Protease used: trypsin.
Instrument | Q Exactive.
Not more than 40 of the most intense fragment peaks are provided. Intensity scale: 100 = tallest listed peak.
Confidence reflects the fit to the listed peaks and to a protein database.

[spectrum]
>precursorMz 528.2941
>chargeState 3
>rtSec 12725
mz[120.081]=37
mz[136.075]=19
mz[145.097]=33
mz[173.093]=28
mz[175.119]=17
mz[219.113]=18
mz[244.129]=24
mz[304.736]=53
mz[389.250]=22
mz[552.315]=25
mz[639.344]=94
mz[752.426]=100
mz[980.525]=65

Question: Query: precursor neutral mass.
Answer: It is 1581.860 Da, since (m/z − 1.00728) × 3 gives that value.

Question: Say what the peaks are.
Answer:
175.119  y1 +R
389.250  y3 +IT
552.315  y4 +Y
639.344  y5 +S
752.426  y6 +L
980.525  y8 +PM
173.093  b2 +TA
244.129  b3 +A
145.097  a2
219.113  int. AF
120.081  imm(F)
136.075  imm(Y)

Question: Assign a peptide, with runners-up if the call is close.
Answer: TAAFVLPMLSYITR
How sure: 0.99

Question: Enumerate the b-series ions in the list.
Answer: b2 and b3.